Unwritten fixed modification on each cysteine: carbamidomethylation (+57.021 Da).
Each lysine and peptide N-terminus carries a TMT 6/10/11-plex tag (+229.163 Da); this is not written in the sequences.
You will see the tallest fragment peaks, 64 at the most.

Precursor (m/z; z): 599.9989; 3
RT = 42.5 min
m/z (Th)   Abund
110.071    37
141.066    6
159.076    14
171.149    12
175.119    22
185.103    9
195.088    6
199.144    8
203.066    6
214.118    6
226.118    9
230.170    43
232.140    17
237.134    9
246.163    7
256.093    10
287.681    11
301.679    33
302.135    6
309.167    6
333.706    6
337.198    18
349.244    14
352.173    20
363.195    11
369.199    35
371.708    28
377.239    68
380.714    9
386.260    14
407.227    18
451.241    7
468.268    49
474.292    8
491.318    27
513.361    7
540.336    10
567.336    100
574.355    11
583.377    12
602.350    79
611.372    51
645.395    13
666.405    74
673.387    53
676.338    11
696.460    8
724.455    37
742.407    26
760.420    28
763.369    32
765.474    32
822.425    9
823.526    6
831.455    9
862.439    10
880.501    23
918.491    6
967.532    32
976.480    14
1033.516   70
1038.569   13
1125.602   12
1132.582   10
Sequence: FPQASASDVVVVHGR [confident, 99%]
Molecular formula: C77[13C]4H129N22[15N]O23; Monoisotopic mass: 1796.9736 Da; Precursor error: +0.7 ppm; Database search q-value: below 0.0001; Source protein: 3-ketoacyl-CoA thiolase A, peroxisomal (Acaa1a, Q921H8); Location: 30-44; Taxon: Mus musculus; Measured neutral mass: 1796.975 Da
Labelled peaks: 110.071 [immonium H], 141.066 [internal-AS-H2O], 159.076 [internal-AS], 171.149 [internal-VV-CO], 175.119 [y1+], 185.103 [y3++], 195.088 [internal-HG], 199.144 [internal-VV], 203.066 [internal-SD], 226.118 [internal-PQ], 230.170 [intact tag], 232.140 [y2+], 237.134 [internal-VH], 302.135 [internal-SDV], 333.706 [y6++], 349.244 [a1+], 352.173 [y3-NH3+], 369.199 [y3+], 377.239 [b1+], 451.241 [y4-NH3+], 468.268 [y4+], 474.292 [b2+], 567.336 [y5+], 574.355 [a3+], 602.350 [b3+], 645.395 [a4+], 666.405 [y6+], 673.387 [b4+], 742.407 [b5-H2O+], 760.420 [b5+], 765.474 [y7+], 831.455 [b6+], 880.501 [y8+], 918.491 [b7+], 967.532 [y9+], 1033.516 [b8+], 1038.569 [y10+], 1125.602 [y11+], 1132.582 [b9+]

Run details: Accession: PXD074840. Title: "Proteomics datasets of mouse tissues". Organism(s): Mus musculus. Recorded for this sample: strain: C57BL/6N; sex: male and female mixed in TMT set. The peptides result from digestion with trypsin. The spectra come from Orbitrap Exploris 240, and fragmentation was by HCD.